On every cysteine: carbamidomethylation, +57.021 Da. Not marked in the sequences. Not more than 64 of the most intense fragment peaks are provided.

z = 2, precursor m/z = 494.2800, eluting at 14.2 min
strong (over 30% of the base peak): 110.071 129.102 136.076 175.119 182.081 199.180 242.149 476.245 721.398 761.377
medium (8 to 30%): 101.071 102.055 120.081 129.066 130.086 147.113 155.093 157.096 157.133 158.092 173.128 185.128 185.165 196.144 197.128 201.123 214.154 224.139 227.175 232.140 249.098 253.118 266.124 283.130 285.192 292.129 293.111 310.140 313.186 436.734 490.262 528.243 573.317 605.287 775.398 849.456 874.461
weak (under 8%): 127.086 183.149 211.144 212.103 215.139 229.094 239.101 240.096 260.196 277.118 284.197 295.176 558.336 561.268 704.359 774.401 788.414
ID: IIGVDANASK (near certain)
PTMs: none | Formula: C42H74N12O15 | Calculated monoisotopic mass: 986.5397 Da | Bonds covered: 6 of 9 | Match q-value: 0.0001 | Precursor neutral mass: 986.545 Da
Marked peaks:
* 129.10 = y(1)-H2O
* 130.09 = y(1)-NH3
* 147.11 = y(1)
* 199.18 = a(2)
* 227.18 = b(2)
* 284.20 = b(3)
* 490.26 = y(5)
* 605.29 = y(6)
* 704.36 = y(7)
* 761.38 = y(8)
* 874.46 = y(9)

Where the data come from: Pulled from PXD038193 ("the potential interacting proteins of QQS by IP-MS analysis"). The sample was sourced from Arabidopsis thaliana. Sample details: material: anthers; time: flower stage 12-15; genotype: QQS overexpression (35S:QQS-GFP); extract: anti-GFP immunoprecipitation. Proteins were proteolysed with trypsin. Instrument: LTQ, HCD.